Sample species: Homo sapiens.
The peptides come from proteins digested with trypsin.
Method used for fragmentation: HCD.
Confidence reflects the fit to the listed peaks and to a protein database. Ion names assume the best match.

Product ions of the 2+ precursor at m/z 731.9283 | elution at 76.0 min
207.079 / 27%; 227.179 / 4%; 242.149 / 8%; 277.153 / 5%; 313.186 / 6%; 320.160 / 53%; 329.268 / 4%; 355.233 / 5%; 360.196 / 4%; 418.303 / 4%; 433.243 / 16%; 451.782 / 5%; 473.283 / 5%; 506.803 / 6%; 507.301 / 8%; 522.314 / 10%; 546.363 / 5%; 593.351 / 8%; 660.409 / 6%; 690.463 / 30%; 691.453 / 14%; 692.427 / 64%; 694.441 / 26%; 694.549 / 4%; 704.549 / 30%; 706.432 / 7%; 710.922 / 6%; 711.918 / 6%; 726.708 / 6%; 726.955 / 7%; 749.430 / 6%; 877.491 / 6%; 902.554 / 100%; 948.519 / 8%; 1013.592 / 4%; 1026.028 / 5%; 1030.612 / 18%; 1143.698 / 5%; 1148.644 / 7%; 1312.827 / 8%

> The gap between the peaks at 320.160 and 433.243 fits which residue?
The residue mass of leucine or isoleucine (L/I) is 113.084, which matches the gap of 113.083.

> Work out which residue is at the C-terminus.
Residue: arginine (R).

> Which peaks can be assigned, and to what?
int(LQ) = 242.149; b2+ = 320.160; int(LLQ) = 355.233; b3+ = 433.243; y8++ = 451.782; y9-NH3++ = 507.301; y4+ = 522.314; y5+ = 593.351; y6+ = 706.432; y8+ = 902.554; y9-NH3+ = 1013.592; y9+ = 1030.612; y10+ = 1143.698

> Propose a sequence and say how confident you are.
(carb)-YLLQPVLAPLHR
Match confidence: very high, 99%

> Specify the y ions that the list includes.
y4, y5, y6, y8, y9 and y10.

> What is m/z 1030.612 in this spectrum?
Peak at m/z 1030.612, assigned y9+: the last 9 residues (QPVLAPLHR), charge 1+.

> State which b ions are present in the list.
b2 and b3.